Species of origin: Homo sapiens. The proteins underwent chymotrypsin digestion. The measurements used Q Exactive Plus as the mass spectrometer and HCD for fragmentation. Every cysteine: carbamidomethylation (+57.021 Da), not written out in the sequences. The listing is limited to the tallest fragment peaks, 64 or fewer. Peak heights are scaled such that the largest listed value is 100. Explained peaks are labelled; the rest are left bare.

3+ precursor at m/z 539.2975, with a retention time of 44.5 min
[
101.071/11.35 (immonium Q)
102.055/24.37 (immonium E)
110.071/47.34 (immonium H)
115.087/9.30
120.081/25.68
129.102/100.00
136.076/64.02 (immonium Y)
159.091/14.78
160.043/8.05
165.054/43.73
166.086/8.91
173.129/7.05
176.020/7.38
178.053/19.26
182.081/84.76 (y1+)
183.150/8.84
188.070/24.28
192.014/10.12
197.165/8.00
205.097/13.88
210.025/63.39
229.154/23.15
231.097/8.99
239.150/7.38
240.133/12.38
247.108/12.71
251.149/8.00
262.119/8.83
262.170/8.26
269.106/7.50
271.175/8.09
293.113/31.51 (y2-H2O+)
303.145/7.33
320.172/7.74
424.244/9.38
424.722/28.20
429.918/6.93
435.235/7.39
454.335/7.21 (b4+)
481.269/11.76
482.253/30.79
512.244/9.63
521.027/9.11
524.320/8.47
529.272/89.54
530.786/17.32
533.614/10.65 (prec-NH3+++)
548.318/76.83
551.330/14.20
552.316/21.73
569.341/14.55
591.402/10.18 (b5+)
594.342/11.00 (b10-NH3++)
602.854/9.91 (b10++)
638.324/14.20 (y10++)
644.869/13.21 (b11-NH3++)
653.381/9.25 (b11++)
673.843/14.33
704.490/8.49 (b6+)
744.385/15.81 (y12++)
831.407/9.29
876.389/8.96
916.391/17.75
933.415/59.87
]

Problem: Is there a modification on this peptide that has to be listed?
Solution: No modifications to list.

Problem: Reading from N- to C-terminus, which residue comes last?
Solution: Tyrosine, symbol Y.

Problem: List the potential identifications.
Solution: {"KVILHLKEDQTEY": 0.90}